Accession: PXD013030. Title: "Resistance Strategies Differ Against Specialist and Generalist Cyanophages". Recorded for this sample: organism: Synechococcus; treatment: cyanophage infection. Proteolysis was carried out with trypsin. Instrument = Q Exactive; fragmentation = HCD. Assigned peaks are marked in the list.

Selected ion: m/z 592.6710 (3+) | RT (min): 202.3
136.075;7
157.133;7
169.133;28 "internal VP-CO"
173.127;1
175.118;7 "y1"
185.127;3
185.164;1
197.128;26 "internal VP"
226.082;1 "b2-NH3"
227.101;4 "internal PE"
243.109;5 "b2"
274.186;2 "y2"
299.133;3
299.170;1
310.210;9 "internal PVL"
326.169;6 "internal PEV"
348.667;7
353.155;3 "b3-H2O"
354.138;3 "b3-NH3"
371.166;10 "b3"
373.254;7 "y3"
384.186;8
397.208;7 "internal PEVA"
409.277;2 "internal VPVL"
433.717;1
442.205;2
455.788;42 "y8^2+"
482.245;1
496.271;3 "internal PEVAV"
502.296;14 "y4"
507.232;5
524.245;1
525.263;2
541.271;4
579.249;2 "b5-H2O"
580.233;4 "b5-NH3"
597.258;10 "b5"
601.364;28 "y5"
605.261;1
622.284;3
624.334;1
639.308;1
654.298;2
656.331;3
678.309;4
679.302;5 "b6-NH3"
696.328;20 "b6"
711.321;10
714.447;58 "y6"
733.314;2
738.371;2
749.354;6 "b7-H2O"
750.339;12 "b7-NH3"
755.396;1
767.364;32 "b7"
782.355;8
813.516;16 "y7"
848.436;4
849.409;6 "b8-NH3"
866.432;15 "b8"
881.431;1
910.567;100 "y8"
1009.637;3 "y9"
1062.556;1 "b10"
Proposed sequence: QNQPEVAVPVLVEVVR
Assignment confidence: 0.99
Could also be: none in contention
Calculated monoisotopic mass: 1774.9941 Da
Precursor mass error: -1.7 ppm
Share of listed intensity explained: 83%
Bond coverage: 13 of 15
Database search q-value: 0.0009
Neutral mass: 1774.991 Da
Termini: one end was not made by the enzyme